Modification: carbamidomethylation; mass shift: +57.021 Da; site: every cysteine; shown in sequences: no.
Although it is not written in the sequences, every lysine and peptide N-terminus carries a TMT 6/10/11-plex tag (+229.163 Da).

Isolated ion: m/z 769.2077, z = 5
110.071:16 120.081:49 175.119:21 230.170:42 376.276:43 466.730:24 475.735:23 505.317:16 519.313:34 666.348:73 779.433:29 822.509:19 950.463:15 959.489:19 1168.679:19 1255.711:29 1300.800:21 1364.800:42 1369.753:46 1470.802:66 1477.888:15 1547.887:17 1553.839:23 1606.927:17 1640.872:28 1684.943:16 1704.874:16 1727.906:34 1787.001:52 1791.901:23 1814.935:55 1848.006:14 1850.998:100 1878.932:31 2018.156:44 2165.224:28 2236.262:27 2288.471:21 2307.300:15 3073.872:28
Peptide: AFAM(+15.99)IIDKLEEDISSSM(+15.99)TNSTAASRPPVTLR
Assignment confidence: 0.99
Lower-ranked matches: none
Chemical formula: C159[13C]8H279N41[15N]2O55S2; Backbone bonds with an ion: 15 of 30; Source protein: Poly(rC)-binding protein 2 (PCBP2, Q15366); Position in protein: 71-101; Protein's organism: Homo sapiens; Order not fixed by the main ion series: A1-A3, I6-K8, E11-D12, S16-M17, T21-L30
Fragment annotation: 175.119 is y1; 1168.679 is y11; 1255.711 is y12; 1369.753 is y13; 1470.802 is y14; 1704.874 is y16; 1791.901 is y17; 1878.932 is y18; 519.313 is b3; 666.348 is b4; 779.433 is b5; 1364.800 is b8; 1477.888 is b9; 1606.927 is b10; 1850.998 is b12; 1553.839 is y15-CH4SO; 1640.872 is y16-CH4SO; 1727.906 is y17-CH4SO; 1814.935 is y18-CH4SO; 1300.800 is b8-CH4SO; 1787.001 is b12-CH4SO; 120.081 is imm. F; 230.170 is whole tag

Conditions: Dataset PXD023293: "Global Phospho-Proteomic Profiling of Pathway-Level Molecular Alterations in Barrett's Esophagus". The sample material stems from Homo sapiens. The peptides result from digestion with trypsin. The mass spectrometer was Q Exactive HF-X. Multiply charged fragments may be listed at their singly charged m/z, since the data were charge-deconvoluted.